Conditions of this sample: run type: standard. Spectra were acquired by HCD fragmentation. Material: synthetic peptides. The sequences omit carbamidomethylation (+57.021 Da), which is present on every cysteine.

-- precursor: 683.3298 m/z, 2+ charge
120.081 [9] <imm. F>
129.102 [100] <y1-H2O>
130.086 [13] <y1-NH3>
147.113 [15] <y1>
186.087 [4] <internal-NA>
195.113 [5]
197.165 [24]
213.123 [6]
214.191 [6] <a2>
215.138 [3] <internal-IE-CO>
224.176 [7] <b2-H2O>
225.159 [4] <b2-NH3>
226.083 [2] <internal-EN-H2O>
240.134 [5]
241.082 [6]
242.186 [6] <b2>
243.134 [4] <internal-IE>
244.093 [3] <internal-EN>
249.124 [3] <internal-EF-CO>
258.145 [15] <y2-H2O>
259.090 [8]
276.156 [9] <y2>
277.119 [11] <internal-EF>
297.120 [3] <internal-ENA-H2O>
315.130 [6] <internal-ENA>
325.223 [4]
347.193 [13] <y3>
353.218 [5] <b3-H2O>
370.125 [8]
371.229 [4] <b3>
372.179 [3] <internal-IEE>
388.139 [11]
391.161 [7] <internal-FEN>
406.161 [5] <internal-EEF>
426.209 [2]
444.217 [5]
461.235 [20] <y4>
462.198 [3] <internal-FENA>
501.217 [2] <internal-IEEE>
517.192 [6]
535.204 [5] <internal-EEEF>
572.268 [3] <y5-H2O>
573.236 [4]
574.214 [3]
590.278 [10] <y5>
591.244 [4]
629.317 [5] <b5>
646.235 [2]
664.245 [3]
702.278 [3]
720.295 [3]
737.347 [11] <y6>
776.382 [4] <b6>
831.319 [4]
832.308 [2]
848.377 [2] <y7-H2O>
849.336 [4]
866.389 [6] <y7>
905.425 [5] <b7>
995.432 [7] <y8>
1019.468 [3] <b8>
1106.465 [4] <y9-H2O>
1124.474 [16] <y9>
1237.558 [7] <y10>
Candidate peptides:
* KIEEEFENAEK: 99%
Intensity explained: 75%; Bonds covered: 10 of 10; Neutral mass: 1364.645 Da